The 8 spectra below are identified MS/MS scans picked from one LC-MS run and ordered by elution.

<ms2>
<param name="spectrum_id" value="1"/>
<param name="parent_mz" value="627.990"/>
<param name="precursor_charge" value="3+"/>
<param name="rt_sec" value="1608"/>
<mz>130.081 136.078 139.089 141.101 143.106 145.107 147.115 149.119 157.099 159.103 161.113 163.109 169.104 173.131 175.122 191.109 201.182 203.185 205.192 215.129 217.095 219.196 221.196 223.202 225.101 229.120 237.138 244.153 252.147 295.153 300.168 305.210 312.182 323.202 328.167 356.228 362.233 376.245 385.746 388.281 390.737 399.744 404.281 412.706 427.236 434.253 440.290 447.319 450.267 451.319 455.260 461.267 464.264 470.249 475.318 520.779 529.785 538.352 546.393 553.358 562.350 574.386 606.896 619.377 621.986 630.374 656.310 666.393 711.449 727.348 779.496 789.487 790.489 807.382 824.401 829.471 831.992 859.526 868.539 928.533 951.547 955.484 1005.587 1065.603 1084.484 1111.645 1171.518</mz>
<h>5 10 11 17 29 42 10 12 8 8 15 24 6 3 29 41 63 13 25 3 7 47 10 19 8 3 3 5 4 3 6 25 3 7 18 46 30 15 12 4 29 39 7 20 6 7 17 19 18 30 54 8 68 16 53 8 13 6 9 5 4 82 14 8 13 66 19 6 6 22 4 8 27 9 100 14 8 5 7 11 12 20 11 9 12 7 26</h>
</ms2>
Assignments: 175.122 (y1); 312.182 (y2); 470.249 (y4); 656.310 (y6); 727.348 (y7); 824.401 (y8); 412.706 (y8(2+)); 1084.484 (y10); 1171.518 (y11); 362.233 (b1); 475.318 (b2); 574.386 (b3); 711.449 (b4); 356.228 (b4(2+)); 399.744 (b5(2+)); 464.264 (b6(2+)); 529.785 (b7(2+)); 295.153 (y2-17); 807.382 (y8-17); 390.737 (b5-18(2+)); 455.260 (b6-18(2+)); 520.779 (b7-18(2+)); 447.319 (a2); 546.393 (a3); 621.986 (p-18(3+)); 225.101 (int HS); 305.210 (intact tag)
Proposed peptides:
  [+304.2054]-GIVHSEMPAGEGTHR: very high
Molecular formula: C72[13C]7H128N25[15N]O25S
Theoretical neutral mass: 1880.9470 Da
Residues whose order the peaks leave open: G10-E11, G12-T13

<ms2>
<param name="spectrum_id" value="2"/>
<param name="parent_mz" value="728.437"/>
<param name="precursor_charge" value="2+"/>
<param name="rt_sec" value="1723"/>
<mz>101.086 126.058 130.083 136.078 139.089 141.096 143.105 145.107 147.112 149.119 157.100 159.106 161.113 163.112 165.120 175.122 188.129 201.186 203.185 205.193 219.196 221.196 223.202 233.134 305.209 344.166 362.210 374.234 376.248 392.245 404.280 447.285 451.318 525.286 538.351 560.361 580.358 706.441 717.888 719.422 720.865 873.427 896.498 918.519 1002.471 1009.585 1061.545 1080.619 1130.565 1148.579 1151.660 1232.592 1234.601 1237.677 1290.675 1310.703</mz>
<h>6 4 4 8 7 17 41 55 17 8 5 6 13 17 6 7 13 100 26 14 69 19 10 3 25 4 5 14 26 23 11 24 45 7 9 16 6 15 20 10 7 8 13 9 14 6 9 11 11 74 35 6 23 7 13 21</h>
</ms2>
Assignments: 451.318 (y1); 538.351 (y2); 896.498 (y5); 1009.585 (y6); 1080.619 (y7); 376.248 (b1); 447.285 (b2); 918.519 (b6); 719.422 (p-18(2+))
Proposed peptides:
  [+304.2054]-AAITQESK[+304.2054]: very high
Molecular formula: C49[13C]14H110N16[15N]2O20
Theoretical neutral mass: 1454.8554 Da
Residues whose order the peaks leave open: T4-E6

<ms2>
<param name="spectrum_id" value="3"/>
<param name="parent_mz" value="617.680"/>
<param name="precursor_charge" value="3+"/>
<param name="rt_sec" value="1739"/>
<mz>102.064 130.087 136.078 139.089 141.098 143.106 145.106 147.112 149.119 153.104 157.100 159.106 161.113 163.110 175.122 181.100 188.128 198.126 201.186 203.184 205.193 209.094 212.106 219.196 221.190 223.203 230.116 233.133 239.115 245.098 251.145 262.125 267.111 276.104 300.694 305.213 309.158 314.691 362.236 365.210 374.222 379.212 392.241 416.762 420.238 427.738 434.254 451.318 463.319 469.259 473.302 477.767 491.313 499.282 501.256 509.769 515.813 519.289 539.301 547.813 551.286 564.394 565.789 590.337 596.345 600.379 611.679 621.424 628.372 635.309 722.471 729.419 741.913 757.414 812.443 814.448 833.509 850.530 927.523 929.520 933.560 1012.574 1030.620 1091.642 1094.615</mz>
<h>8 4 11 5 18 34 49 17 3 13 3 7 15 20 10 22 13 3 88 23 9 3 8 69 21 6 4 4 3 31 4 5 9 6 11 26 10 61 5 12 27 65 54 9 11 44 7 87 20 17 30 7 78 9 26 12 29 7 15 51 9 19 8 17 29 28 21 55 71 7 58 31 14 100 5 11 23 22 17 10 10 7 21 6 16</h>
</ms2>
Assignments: 451.318 (y1); 621.424 (y3); 722.471 (y4); 850.530 (y5); 499.282 (y6(2+)); 1094.615 (y7); 547.813 (y7(2+)); 392.241 (b1); 491.313 (b2); 628.372 (b3); 314.691 (b3(2+)); 757.414 (b4); 379.212 (b4(2+)); 427.738 (b5(2+)); 501.256 (b6(2+)); 833.509 (y5-17); 416.762 (y5-18(2+)); 1030.620 (y7-64); 515.813 (y7-64(2+)); 539.301 (y7-17(2+)); 473.302 (b2-18); 635.309 (b9-18(2+)); 463.319 (a2); 600.379 (a3); 729.419 (a4); 596.345 (p-64(3+)); 611.679 (p-18(3+)); 230.116 (int QT); 239.115 (int HE-28); 245.098 (int PM[+15.9949]); 267.111 (int HE); 276.104 (int M[+15.9949]Q); 305.213 (intact tag)
Proposed peptides:
  [+304.2054]-SVHEPM[+15.9949]QTGLK[+304.2054]: very high
Molecular formula: C66[13C]14H135N21[15N]2O24S
Theoretical neutral mass: 1850.0181 Da
Residues whose order the peaks leave open: G9-L10

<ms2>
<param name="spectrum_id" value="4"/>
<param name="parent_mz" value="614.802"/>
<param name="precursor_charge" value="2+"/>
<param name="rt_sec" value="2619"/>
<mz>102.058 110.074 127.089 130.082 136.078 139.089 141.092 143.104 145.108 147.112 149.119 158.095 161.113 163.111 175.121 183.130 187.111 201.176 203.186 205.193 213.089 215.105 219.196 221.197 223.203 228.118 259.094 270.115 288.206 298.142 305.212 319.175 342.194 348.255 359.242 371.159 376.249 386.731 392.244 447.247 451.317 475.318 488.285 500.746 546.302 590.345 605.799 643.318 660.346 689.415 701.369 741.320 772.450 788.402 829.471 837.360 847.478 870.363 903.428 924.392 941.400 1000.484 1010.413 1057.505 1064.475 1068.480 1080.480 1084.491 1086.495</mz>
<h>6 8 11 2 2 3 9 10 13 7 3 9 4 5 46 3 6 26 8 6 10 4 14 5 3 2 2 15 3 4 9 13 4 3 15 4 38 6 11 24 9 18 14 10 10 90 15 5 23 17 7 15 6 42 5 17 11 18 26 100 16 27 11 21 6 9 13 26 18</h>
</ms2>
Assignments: 175.121 (y1); 288.206 (y2); 359.242 (y3); 488.285 (y4); 837.360 (y7); 392.244 (b1); 741.320 (b4); 870.363 (b5); 941.400 (b6); 158.095 (y1-17); 605.799 (p-18(2+)); 305.212 (intact tag)
Proposed peptides:
  [+304.2054]-SC[+45.9877]AEEALR: very high
Molecular formula: C42[13C]7H85N14[15N]O17S2
Theoretical neutral mass: 1227.5894 Da
Residues whose order the peaks leave open: C2-E4

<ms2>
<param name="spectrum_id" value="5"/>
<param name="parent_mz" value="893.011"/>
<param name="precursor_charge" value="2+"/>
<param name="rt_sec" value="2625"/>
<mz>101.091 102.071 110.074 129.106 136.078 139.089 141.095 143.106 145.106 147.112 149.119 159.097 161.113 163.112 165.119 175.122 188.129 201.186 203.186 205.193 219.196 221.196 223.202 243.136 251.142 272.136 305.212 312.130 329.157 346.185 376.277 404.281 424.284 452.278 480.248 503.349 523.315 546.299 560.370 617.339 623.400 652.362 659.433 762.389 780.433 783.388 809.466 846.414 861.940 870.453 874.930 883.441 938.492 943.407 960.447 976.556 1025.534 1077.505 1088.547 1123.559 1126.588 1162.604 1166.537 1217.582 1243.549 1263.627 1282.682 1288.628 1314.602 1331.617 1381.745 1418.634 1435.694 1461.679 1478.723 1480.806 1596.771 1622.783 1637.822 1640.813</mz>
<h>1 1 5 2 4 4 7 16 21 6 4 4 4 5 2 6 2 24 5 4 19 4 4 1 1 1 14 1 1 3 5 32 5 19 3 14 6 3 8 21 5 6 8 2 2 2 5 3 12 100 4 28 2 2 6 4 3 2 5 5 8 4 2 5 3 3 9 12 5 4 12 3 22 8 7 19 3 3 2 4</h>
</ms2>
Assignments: 623.400 (y3); 809.466 (y5); 938.492 (y6); 1025.534 (y7); 1126.588 (y8); 1282.682 (y10); 1381.745 (y11); 404.281 (b1); 503.349 (b2); 560.370 (b3); 659.433 (b4); 976.556 (b7); 1162.604 (b9); 305.212 (intact tag)
Proposed peptides:
  [+304.2054]-VVGVTSEGETAK[+304.2054]: very high
Molecular formula: C63[13C]14H133N19[15N]2O26
Theoretical neutral mass: 1784.0141 Da
Residues whose order the peaks leave open: G8-E9, T10-K12

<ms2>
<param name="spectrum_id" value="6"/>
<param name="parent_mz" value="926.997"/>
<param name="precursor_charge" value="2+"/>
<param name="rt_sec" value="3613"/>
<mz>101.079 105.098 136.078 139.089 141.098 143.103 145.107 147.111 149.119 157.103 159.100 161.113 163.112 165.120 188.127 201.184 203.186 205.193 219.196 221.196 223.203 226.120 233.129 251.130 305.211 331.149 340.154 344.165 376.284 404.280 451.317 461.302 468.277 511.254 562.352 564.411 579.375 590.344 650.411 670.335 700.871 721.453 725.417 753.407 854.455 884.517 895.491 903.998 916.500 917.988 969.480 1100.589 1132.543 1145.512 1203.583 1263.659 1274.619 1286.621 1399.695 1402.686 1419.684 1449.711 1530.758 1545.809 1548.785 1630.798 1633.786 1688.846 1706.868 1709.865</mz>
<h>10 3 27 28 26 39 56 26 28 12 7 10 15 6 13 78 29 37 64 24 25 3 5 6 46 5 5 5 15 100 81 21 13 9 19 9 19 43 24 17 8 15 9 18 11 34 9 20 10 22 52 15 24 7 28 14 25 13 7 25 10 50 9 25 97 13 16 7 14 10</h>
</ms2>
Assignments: 451.317 (y1); 579.375 (y2); 650.411 (y3); 721.453 (y4); 884.517 (y5); 1100.589 (y7); 1263.659 (y8); 1449.711 (y10); 404.280 (b1); 461.302 (b2); 590.344 (b3); 753.407 (b4); 854.455 (b5); 969.480 (b6); 1132.543 (b7); 1203.583 (b8); 1274.619 (b9); 1402.686 (b10); 376.284 (a1); 562.352 (a3); 725.417 (a4); 917.988 (p-18(2+)); 305.211 (intact tag)
Proposed peptides:
  [+304.2054]-VGEYTDYAAQK[+304.2054]: very high
Molecular formula: C69[13C]14H129N19[15N]2O26
Theoretical neutral mass: 1851.9828 Da
Residues whose order the peaks leave open: none

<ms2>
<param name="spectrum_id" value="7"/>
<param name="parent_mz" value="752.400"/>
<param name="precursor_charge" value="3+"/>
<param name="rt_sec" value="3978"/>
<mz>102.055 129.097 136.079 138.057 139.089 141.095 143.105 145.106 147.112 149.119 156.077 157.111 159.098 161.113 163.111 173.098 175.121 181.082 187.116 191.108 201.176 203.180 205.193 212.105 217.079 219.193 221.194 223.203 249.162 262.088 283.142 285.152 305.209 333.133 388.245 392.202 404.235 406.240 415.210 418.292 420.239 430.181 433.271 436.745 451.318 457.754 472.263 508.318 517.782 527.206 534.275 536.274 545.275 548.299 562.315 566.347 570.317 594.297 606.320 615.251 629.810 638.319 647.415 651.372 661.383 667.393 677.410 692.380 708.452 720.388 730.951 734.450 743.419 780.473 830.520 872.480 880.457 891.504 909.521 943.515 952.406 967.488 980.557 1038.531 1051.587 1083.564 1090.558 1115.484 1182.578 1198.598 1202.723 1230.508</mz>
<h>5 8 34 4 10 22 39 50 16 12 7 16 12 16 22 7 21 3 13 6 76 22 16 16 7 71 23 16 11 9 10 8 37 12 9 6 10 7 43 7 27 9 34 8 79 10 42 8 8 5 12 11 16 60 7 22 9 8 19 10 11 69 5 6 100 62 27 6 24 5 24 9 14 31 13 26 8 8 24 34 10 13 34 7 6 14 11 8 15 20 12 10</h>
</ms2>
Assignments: 451.318 (y1); 566.347 (y2); 667.393 (y3); 780.473 (y4); 909.521 (y5); 980.557 (y6); 1051.587 (y7); 433.271 (b1); 548.299 (b2); 661.383 (b3); 872.480 (b5); 943.515 (b6); 1090.558 (b7); 891.504 (y5-18); 517.782 (y7-17(2+)); 283.142 (int PNA); 102.055 (imm(E))
Proposed peptides:
  [+304.2054]-QDLPNAM[+15.9949]NAAEITDK[+304.2054]: very high
Molecular formula: C81[13C]14H159N25[15N]2O33S
Theoretical neutral mass: 2254.1725 Da
Residues whose order the peaks leave open: P4-N5

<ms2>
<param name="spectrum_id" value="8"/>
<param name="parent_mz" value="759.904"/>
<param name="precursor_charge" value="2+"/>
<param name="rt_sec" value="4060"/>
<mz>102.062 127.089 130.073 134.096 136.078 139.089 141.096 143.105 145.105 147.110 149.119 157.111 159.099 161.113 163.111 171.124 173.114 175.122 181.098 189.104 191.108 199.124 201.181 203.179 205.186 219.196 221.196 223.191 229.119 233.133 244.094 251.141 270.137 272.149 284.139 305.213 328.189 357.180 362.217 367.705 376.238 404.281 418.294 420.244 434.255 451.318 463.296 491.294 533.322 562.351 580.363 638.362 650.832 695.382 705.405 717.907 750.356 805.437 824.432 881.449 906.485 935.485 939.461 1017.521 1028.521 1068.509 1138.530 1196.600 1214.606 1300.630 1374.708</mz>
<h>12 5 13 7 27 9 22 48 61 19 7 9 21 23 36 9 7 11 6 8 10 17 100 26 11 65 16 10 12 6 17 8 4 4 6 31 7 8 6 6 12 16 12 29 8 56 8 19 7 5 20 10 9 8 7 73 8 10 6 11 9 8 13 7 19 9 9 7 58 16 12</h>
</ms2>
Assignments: 451.318 (y1); 580.363 (y2); 881.449 (y5); 1028.521 (y6); 491.294 (b1); 638.362 (b2); 695.382 (b3); 824.432 (b4); 939.461 (b5); 1068.509 (b6); 562.351 (y2-18); 463.296 (a1); 305.213 (intact tag)
Proposed peptides:
  [+304.2054]-WFGEDEK[+304.2054]: high
Molecular formula: C56[13C]14H103N15[15N]2O20
Theoretical neutral mass: 1517.7976 Da
Residues whose order the peaks leave open: none

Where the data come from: Organisms in this study: Lupinus albus and Lupinus mutabilis. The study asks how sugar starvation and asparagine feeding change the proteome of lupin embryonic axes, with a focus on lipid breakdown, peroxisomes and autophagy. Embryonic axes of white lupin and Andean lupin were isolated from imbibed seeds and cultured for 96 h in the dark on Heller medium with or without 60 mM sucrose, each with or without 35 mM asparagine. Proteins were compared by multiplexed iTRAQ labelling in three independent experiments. Digested with trypsin. MS/MS acquired on Q Exactive.